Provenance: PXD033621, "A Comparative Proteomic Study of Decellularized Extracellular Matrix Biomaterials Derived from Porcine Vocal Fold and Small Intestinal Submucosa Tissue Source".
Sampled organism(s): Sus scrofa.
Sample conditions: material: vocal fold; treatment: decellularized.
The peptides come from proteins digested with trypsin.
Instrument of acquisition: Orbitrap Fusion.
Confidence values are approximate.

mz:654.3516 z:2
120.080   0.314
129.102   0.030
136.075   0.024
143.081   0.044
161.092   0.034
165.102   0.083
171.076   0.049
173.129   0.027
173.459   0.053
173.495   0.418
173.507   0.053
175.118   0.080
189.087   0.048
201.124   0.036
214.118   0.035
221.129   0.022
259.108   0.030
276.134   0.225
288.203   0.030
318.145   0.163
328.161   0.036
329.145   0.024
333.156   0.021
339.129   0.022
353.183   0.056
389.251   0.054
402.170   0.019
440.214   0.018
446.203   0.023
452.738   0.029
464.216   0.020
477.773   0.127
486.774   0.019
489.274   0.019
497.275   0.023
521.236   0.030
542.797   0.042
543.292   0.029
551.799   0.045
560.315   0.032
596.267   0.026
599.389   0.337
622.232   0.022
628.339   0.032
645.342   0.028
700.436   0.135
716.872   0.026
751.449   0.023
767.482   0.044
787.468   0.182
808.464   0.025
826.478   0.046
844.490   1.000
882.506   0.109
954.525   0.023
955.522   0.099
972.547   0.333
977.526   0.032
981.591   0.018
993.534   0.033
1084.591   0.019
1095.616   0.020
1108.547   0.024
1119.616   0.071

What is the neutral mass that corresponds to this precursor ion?
By the relation M = (m/z − 1.00728) × 2, M is 1306.689 Da.

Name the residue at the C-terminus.
R, that is, arginine.

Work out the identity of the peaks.
immonium F (120.080) | a2+ (161.092) | b2-H2O+ (171.076) | y1+ (175.118) | b2+ (189.087) | int. FQ (276.134) | y2+ (288.203) | b3-H2O+ (318.145) | int. FQG (333.156) | y3+ (389.251) | b4-H2O+ (446.203) | b4+ (464.216) | y9-H2O++ (477.773) | y9++ (486.774) | b5+ (521.236) | y10-NH3++ (551.799) | y10++ (560.315) | y5+ (599.389) | precursor-H2O++ (645.342) | y6+ (700.436) | y7+ (787.468) | y8-H2O+ (826.478) | y8+ (844.490) | y9-NH3+ (955.522) | y9+ (972.547) | y10+ (1119.616)

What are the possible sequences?
STFQGSTPLTIR
Conf.: 99%